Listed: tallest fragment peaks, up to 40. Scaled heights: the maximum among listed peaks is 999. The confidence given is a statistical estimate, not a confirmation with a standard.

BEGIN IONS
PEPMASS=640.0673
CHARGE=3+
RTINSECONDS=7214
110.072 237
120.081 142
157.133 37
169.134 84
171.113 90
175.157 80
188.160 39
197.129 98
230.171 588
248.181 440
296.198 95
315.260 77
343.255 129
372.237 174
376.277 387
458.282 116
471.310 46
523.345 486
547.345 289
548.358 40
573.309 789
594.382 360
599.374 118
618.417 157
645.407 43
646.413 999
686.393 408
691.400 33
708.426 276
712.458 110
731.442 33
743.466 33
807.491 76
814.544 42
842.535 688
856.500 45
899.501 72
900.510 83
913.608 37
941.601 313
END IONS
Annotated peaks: y1 +K[+229.1629] at 376.277, y2 +F at 523.345, y3 +A at 594.382, y4 +N at 708.426, y5 +V at 807.491, b1 +[+229.1629]-L at 343.255, b3 +FG at 547.345, b4 +V at 646.413, b5 +P at 743.466, b6 +V at 842.535, b7 +V at 941.601, y4-NH3 at 691.400, a1 at 315.260, a4 at 618.417, a6 at 814.544, a7 at 913.608, internal VP-CO at 169.134, internal VA at 171.113, internal VP at 197.129, internal VPV at 296.198, immonium F at 120.081, whole tag at 230.171
Suggested sequence: [+229.1629]-LFGVPVVVAVNAFK[+229.1629] [99%]
Formula: C88[13C]8H154N18[15N]2O20
Precursor error: -3.0 ppm
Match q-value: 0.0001
From protein: C-1-tetrahydrofolate synthase, cytoplasmic (mthfd1b, Q7ZVV5)
Protein positions: 746-759
Organism: Danio rerio
Measured neutral mass: 1917.180 Da

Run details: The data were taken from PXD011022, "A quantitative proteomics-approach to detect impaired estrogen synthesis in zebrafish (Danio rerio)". In terms of species, the sample is from Danio rerio. Experimental condition: material: liver; time: 21 days exposure. Peptides were produced with trypsin as the protease. Acquisition was done on Q Exactive.